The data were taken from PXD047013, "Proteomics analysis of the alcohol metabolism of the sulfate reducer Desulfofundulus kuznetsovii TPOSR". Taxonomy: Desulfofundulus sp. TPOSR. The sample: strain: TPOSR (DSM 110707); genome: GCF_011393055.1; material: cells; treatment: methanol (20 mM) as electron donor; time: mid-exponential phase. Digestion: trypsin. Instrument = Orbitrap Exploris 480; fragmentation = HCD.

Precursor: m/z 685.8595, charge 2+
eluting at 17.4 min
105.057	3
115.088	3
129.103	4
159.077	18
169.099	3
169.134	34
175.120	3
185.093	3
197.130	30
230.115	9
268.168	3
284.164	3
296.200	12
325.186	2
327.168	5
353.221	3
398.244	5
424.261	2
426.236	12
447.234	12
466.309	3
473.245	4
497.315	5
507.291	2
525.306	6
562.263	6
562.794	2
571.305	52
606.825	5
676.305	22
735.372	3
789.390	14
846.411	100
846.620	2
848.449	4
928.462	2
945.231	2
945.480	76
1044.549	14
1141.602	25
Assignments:
y1: 175.120
y5: 447.234
y6: 562.263
y7: 676.305
y8: 789.390
y9: 846.411
y10: 945.480
y10^2: 473.245
y11: 1044.549
y12: 1141.602
y12^2: 571.305
y13^2: 606.825
b2: 159.077
b3: 230.115
b4: 327.168
b5: 426.236
b6: 525.306
y10-17: 928.462
y12-17^2: 562.794
b6-18: 507.291
a5: 398.244
a6: 497.315
int. AP: 169.099
int. PV-28: 169.134
int. PV: 197.130
int. APV: 268.168
int. PVV: 296.200
int. GAPV: 325.186
int. PVVG: 353.221
Likeliest peptide: TGAPVVGLNDSGGAR
Assignment confidence: high, 99%
Modifications: none
Formula: C56H95N19O21
Explained intensity: 94%
Bond coverage: 10 of 14
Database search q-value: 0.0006
Measured neutral mass: 1369.704 Da
Residues whose order the peaks leave open: T1-G2, S11-A14